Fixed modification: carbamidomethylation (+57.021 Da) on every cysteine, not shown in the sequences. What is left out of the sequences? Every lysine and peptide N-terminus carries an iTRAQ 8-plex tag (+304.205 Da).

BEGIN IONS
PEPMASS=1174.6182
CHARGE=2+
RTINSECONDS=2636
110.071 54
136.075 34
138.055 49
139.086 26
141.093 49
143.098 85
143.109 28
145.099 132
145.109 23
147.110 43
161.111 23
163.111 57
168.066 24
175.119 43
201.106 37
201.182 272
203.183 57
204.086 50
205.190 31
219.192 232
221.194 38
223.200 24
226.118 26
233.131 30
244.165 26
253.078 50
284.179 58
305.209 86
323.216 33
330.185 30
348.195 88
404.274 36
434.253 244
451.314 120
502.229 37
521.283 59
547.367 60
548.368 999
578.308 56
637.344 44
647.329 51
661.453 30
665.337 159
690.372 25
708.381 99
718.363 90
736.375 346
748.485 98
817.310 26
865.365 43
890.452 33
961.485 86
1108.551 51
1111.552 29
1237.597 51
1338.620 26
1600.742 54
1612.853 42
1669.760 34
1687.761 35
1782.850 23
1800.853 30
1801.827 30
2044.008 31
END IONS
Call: ESGSAPGAFETFDSIPK (99%)
Modifications: only the fixed ones; Elemental formula: C91[13C]14H162N24[15N]2O34; Error: +2.6 ppm; Matched intensity: 59%; Bonds covered: 13 of 16; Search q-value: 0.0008; Source protein: Fibronectin type-III domain-containing protein (C7M84_013953, A0A423SUM8); Protein positions: 191-207; Observed mass: 2347.222 Da; Order not shown by the fragments: P6-G7, T11-D13
Interpreted peaks: internal APG at 226.118 | whole tag at 305.209 | b1 at 434.253 | y1 at 451.314 | internal PGAFE at 502.229 | b2 at 521.283 | y2 at 548.368 | b3 at 578.308 | a4 at 637.344 | b4-H2O at 647.329 | y3 at 661.453 | b4 at 665.337 | a5 at 708.381 | b5-H2O at 718.363 | b5 at 736.375 | y4 at 748.485 | b7 at 890.452 | b8 at 961.485 | b9 at 1108.551 | b10 at 1237.597 | b13 at 1600.742 | y12 at 1612.853 | b14-H2O at 1669.760 | b14 at 1687.761 | b15-H2O at 1782.850 | b15 at 1800.853

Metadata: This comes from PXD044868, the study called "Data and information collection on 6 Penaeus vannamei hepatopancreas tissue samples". The sample was prepared from Penaeus vannamei. Sample conditions: material: hepatopancreas; treatment: white spot syndrome virus infection; time: 12 h post infection. Digestion was done with trypsin. Data were collected on Q Exactive HF.